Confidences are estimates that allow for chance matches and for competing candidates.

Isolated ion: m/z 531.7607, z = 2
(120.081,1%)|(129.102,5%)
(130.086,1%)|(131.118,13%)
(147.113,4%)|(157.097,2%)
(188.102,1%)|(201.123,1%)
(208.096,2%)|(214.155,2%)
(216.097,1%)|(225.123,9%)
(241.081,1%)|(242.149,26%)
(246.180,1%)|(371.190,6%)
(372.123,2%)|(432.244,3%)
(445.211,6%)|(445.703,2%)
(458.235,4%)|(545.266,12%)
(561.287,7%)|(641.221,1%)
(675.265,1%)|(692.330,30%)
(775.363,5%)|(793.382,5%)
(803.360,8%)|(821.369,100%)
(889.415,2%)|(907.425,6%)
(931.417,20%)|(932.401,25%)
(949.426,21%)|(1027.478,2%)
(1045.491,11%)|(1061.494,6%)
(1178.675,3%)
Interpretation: LQEMES[Formyl]AVK [0.90]
PTMs: formylation on S6 | Molecular formula: C44H75N11O17S | Theoretical neutral mass: 1061.5063 Da | Bond coverage: 7 of 8 | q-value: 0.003 | Protein match: Myosin-9 (Myh9, Q8VDD5) | Protein's organism: Mus musculus | Measured neutral mass: 1061.507 Da
Assigned peaks: 129.102 [y1-18], 130.086 [y1-17], 147.113 [y1], 214.155 [a2], 225.123 [b2-17], 242.149 [b2], 246.180 [y2], 371.190 [b3], 432.244 [y4], 561.287 [y5], 692.330 [y6], 803.360 [y7-18], 821.369 [y7], 931.417 [y8-18], 932.401 [y8-17], 949.426 [y8]

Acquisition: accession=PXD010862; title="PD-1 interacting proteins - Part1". Biological source: Mus musculus. Conditions of this sample: material: CD4+ effector T cells; extract: Strep-Tactin affinity purification of PD-1 complexes. Peptides were generated by digestion with trypsin. Acquisition was done on Orbitrap Fusion Lumos. Peaks come from MaxQuant's processed lists, in which most multiply charged fragments are given as 1+.